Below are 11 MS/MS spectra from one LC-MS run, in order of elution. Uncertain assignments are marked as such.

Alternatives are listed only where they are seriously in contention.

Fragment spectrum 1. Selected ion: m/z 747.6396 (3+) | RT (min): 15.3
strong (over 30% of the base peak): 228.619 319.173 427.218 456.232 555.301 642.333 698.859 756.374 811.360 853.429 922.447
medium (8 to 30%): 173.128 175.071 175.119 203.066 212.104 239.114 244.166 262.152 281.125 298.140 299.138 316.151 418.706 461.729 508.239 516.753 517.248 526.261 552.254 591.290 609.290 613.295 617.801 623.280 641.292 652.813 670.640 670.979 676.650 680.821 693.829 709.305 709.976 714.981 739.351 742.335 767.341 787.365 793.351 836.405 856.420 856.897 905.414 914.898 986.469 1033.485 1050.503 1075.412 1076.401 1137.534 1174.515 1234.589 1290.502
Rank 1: DSLSTHTS[+79.9663]PSQS[+79.9663]PNSVHGSR [0.95]
Mods: phosphorylation on S8 and phosphorylation on S12
Explained intensity: 71%
Assigned peaks:
  175.119 y1
  262.152 y2
  319.173 y3
  456.232 y4
  228.619 y4^2
  555.301 y5
  642.333 y6
  756.374 y7
  853.429 y8
  427.218 y8^2
  203.066 b2
  316.151 b3
  641.292 b6
  742.335 b7
  739.351 y7-NH3
  836.405 y8-NH3
  418.706 y8-NH3^2
  922.447 y9-H3PO4
  461.729 y9-H3PO4^2
  1050.503 y10-H3PO4
  1137.534 y11-H3PO4
  1234.589 y12-H3PO4
  617.801 y12-H3PO4^2
  298.140 b3-H2O
  623.280 b6-H2O
  811.360 b8-H3PO4
  1075.412 b10-H2O
  1290.502 b12-H3PO4
  175.071 a2
  613.295 a6
  714.981 prec-H3PO4^3
  212.104 internal PN
  239.114 internal TH
  281.125 internal PNS-H2O
  299.138 internal PNS

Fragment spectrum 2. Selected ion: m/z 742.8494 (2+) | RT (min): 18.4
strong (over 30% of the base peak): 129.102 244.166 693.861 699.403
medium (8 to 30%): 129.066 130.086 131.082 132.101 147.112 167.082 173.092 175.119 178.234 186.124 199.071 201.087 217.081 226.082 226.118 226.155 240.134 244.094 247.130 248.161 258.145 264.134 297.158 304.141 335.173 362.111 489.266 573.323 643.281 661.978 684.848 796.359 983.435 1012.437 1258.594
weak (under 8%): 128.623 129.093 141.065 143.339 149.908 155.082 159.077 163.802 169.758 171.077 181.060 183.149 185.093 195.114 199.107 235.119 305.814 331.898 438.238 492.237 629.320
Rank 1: KESKEET[+79.9663]PEVTK [0.90]; KES[+79.9663]KEETPEVTK [0.10]
Localization is not certain.
Mods: phosphorylation on T7
Explained intensity: 32%
Assigned peaks for the leading candidate:
  147.112 y1
  248.161 y2
  573.323 y5
  258.145 b2
  129.102 y1-H2O
  130.086 y1-NH3
  240.134 b2-H2O
  693.861 prec-H3PO4^2

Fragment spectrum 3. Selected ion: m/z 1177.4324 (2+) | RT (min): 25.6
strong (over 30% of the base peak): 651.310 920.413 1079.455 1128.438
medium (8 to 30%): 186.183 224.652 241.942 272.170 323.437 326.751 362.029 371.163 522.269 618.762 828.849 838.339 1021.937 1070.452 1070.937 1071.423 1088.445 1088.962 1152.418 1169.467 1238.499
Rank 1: DVGTEPRS[+79.9663]DDDS[+79.9663]PGDESYPR [0.60]; DVGT[+79.9663]EPRSDDDS[+79.9663]PGDESYPR [0.30]
Localization is not certain.
Assigned peaks for the leading candidate:
  272.170 y2
  522.269 y4
  651.310 y5
  920.413 y8
  1152.418 b10
  1070.937 y19-H3PO4^2
  1169.467 b11-H3PO4
  1128.438 prec-H3PO4^2

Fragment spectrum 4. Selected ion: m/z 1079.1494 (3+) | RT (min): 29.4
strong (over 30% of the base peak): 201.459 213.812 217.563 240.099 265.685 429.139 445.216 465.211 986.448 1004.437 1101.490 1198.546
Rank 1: [-17.0265]-QQSQPTKESS[+79.9663]PPREEAPPPPPPTEDSC[+57.0215]AK [0.30]; [-17.0265]-QQSQPTKES[+79.9663]SPPREEAPPPPPPTEDSC[+57.0215]AK [0.10]; [-17.0265]-QQS[+79.9663]QPTKESSPPREEAPPPPPPTEDSC[+57.0215]AK [0.10]; [-17.0265]-QQSQPT[+79.9663]KESSPPREEAPPPPPPTEDSC[+57.0215]AK [0.05]; something else [0.45]
Localization is not certain.
Assigned peaks for the leading candidate:
  465.211 y4
  1004.437 y9
  1101.490 y10
  1198.546 y11
  240.099 b2

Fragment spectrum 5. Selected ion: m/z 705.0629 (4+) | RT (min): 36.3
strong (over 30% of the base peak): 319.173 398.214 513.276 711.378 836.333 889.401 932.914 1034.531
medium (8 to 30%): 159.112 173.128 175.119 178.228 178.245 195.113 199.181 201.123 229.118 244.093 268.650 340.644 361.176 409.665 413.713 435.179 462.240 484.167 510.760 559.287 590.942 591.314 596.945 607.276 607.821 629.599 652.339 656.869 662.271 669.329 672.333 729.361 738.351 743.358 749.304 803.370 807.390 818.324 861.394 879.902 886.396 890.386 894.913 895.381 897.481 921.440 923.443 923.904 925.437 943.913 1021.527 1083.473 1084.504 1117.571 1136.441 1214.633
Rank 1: RATS[+79.9663]PSSSVSGDFDDGHHSVPTPGPSR [0.75]; RAT[+79.9663]SPSSSVSGDFDDGHHSVPTPGPSR [0.15]
Localization is not certain.
Assigned peaks for the leading candidate:
  175.119 y1
  513.276 y5
  711.378 y7
  897.481 y9
  1034.531 y10
  672.333 y13^2
  803.370 y15^2
  889.401 y17^2
  932.914 y18^2
  340.644 b6^2
  923.904 y18-H2O^2
  398.214 b4-H3PO4
  662.271 b6-H2O
  669.329 b7-H3PO4
  749.304 b7-H2O
  836.333 b8-H2O

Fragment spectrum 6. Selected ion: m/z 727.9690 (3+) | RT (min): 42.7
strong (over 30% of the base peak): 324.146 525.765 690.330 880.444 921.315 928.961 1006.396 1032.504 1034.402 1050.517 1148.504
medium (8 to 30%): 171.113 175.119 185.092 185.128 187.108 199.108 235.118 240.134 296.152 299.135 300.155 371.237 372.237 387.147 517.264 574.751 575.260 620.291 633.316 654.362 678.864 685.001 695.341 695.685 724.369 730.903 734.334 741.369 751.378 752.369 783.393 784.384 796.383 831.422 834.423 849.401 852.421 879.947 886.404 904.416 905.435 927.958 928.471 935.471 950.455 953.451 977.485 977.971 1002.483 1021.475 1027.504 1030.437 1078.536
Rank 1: HWYC[+57.0215]C[+57.0215]GGLPTES[+79.9663]PHSSVK [0.85]; something else [0.15]
Mods: carbamidomethylation on C4, carbamidomethylation on C5 and phosphorylation on S12
Explained intensity: 27%
Assigned peaks:
  654.362 y6
  1148.504 y10
  574.751 y10^2
  324.146 b2
  921.315 b7
  1034.402 b8
  852.421 y8-H3PO4
  1050.517 y10-H3PO4
  525.765 y10-H3PO4^2
  296.152 a2

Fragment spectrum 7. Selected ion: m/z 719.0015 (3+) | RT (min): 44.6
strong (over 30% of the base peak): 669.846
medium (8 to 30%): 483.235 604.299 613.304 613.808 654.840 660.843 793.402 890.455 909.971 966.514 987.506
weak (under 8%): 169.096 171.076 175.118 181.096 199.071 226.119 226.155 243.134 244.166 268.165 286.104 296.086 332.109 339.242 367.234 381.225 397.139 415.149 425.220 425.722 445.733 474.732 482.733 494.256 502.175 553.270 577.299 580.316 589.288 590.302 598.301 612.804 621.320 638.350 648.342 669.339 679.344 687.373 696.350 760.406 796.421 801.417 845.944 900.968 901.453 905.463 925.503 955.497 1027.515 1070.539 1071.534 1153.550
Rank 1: [+42.0106]-SSDTS[+79.9663]PAVVTTPPPPSMPHK [0.35]; [+42.0106]-SSDTSPAVVTT[+79.9663]PPPPSMPHK [0.30]; [+42.0106]-SSDT[+79.9663]SPAVVTTPPPPSMPHK [0.15]; [+42.0106]-SSDTSPAVVT[+79.9663]TPPPPSMPHK [0.05]; something else [0.15]
Localization is not certain.
Assigned peaks for the leading candidate:
  381.225 y3
  696.350 y6
  793.402 y7
  890.455 y8
  445.733 y8^2
  987.506 y9
  494.256 y9^2
  332.109 b3
  1070.539 y10-H2O
  1071.534 y10-NH3
  199.071 b2-H2O
  415.149 b4-H2O
  502.175 b5-H3PO4

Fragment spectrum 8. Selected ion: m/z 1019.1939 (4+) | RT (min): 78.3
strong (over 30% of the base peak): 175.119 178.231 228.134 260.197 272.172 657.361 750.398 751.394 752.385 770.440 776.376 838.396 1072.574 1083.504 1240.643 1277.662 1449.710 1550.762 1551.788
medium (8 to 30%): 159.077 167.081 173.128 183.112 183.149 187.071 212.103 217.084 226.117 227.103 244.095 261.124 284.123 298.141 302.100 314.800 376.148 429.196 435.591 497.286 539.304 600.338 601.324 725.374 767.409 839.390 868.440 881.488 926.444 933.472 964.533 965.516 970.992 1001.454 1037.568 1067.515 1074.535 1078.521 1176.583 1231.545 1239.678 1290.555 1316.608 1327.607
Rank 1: ASAPEKLS[+79.9663]DGEYIS[+79.9663]DGEEGEDAITGDTDKYLGPQDLK [0.40]; ASAPEKLS[+79.9663]DGEY[+79.9663]ISDGEEGEDAITGDTDKYLGPQDLK [0.25]; ASAPEKLSDGEY[+79.9663]IS[+79.9663]DGEEGEDAITGDTDKYLGPQDLK [0.05]; AS[+79.9663]APEKLSDGEYIS[+79.9663]DGEEGEDAITGDTDKYLGPQDLK [0.05]; something else [0.25]
Localization is not certain.
Assigned peaks for the leading candidate:
  260.197 y2
  600.338 y5
  657.361 y6
  770.440 y7
  1277.662 y11
  1449.710 y13
  725.374 y13^2
  1550.762 y14
  159.077 b2
  212.103 b3-H2O
  1067.515 b11-H3PO4

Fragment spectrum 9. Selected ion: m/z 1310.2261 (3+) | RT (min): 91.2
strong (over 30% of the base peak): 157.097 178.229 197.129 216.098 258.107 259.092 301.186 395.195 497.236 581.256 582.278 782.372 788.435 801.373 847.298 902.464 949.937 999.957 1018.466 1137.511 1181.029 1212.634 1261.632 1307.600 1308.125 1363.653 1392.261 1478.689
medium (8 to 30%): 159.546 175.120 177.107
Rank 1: SQEDEEEISTS[+79.9663]PGVSEFVSDAFDTC[+57.0215]SLNQEDLRK [0.55]; SQEDEEEIS[+79.9663]TSPGVSEFVSDAFDTC[+57.0215]SLNQEDLRK [0.25]; SQEDEEEIST[+79.9663]SPGVSEFVSDAFDTC[+57.0215]SLNQEDLRK [0.10]
Localization is not certain.
Assigned peaks for the leading candidate:
  788.435 y6
  902.464 y7
  1363.653 y11
  1478.689 y12
  949.937 y16^2
  1137.511 y19^2
  1181.029 y20^2
  1307.600 y23^2
  216.098 b2
  847.298 b7

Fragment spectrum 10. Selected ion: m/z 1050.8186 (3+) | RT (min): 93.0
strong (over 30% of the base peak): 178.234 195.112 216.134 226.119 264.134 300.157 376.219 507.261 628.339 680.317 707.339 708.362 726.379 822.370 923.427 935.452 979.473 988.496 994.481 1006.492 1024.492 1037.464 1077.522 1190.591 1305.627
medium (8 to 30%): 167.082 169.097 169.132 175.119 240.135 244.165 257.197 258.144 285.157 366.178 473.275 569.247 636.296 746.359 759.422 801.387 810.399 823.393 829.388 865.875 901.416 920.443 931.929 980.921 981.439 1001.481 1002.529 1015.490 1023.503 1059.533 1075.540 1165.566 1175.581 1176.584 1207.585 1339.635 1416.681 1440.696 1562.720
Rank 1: KKSEPSS[+79.9663]PDHGSSAIEQDLAALDAEMTQK [0.60]; KKSEPS[+79.9663]SPDHGSSAIEQDLAALDAEMTQK [0.20]; KKSEPSSPDHGSS[+79.9663]AIEQDLAALDAEMTQK [0.05]; KKSEPSSPDHGS[+79.9663]SAIEQDLAALDAEMTQK [0.05]
Localization is not certain.
Assigned peaks for the leading candidate:
  376.219 y3
  507.261 y4
  636.296 y5
  707.339 y6
  822.370 y7
  935.452 y8
  1006.492 y9
  1077.522 y10
  1190.591 y11
  1305.627 y12
  1562.720 y14
  257.197 b2
  473.275 b4
  980.921 b18^2
  1037.464 b19^2
  258.144 y2-NH3
  988.496 y9-H2O
  1059.533 y10-H2O
  1416.681 y13-NH3
  726.379 b7-H3PO4
  810.399 b16-H3PO4^2
  931.929 b18-H3PO4^2
  216.134 internal KS
  300.157 internal DLA

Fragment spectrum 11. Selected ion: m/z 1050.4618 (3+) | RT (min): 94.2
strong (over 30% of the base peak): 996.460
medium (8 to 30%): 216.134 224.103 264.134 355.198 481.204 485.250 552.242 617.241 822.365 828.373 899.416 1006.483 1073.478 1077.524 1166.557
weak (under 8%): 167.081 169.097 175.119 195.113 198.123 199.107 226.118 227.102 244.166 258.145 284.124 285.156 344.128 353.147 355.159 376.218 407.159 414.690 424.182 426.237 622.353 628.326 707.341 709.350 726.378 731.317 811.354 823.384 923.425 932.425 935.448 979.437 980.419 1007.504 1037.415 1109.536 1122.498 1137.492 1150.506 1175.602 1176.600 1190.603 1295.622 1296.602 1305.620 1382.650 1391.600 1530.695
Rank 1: AGS[+79.9663]PGEAPEKPPFC[+57.0215]DFSEGLPAPMDFYR [0.90]
Mods: phosphorylation on S3 and carbamidomethylation on C14
Explained intensity: 58%
Assigned peaks:
  175.119 y1
  485.250 y3
  731.317 y5
  828.373 y6
  414.690 y6^2
  899.416 y7
  996.460 y8
  1109.536 y9
  1166.557 y10
  1295.622 y11
  1382.650 y12
  1073.478 y18^2
  811.354 y6-NH3
  979.437 y8-NH3
  481.204 b6-H3PO4
  552.242 b7-H3PO4
  169.097 internal AP
  195.113 internal PP
  199.107 internal PE-CO
  227.102 internal PE
  258.145 internal EK
  284.124 internal PGE
  344.128 internal PMD
  355.159 internal PGEA
  355.198 internal PEK
  426.237 internal APEK
  617.241 internal PPFC[+57.0215]D

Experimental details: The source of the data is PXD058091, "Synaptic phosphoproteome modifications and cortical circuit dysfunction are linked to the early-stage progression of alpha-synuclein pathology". The sample originates from Mus musculus. The sample: strain: C57; material: sensorimotor cortex homogenate; treatment: monomeric alpha-synuclein (control); time: 3 months post-injection; extract: phosphopeptide enrichment (PolyMAC). Proteins were subjected to digestion with trypsin. The instrument was Orbitrap Fusion Lumos, and the fragmentation method was HCD.